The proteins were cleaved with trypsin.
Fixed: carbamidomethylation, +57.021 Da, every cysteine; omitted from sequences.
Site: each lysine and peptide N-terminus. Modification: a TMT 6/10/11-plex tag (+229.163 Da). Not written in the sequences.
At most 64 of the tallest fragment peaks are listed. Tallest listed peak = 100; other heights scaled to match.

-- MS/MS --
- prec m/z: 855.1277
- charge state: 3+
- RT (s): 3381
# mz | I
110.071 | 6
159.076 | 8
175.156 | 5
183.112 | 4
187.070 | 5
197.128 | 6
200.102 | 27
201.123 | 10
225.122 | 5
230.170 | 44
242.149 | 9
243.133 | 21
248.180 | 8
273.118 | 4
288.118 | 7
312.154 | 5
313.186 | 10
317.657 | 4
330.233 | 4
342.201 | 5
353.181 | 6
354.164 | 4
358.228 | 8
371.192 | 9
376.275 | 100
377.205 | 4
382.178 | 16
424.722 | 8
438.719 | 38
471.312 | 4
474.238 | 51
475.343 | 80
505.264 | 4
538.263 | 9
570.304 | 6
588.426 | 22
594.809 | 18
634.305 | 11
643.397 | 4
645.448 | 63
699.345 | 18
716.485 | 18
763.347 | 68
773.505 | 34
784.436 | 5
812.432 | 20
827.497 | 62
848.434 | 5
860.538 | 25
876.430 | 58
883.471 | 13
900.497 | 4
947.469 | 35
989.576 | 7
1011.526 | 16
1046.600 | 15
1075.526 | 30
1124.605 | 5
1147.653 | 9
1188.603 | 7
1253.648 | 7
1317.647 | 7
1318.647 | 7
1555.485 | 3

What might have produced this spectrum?
1) M(+15.99)QEEIAQLEVTGESGAGLVK (confidence 99%)

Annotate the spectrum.
mz,ion
376.275,y1 +K
475.343,y2 +V
588.426,y3 +L
645.448,y4 +G
716.485,y5 +A
773.505,y6 +G
860.538,y7 +S
989.576,y8 +E
1046.600,y9 +G
1147.653,y10 +T
377.205,b1 +M(+15.99)
505.264,b2 +Q
634.305,b3 +E
763.347,b4 +E
876.430,b5 +I
947.469,b6 +A
1075.526,b7 +Q
1188.603,b8 +L
1317.647,b9 +E
570.304,b3-CH4SO
699.345,b4-CH4SO
812.432,b5-CH4SO
883.471,b6-CH4SO
1011.526,b7-CH4SO
1124.605,b8-CH4SO
1253.648,b9-CH4SO
848.434,a5
159.076,int(TG)
183.112,int(VT-H2O)
187.070,int(GE)
200.102,int(AQ)
201.123,int(VT)
225.122,int(EI-H2O)
242.149,int(QL)
243.133,int(EI)
273.118,int(SGAG)
288.118,int(TGE)
313.186,int(IAQ)
342.201,int(LEV)
353.181,int(QLE-H2O)
371.192,int(QLE)
230.170,whole tag
1318.647,b9 M+1

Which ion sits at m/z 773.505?
The ion observed at m/z 773.505 is y6. It represents the last 6 residues (GAGLVK), charge 1+.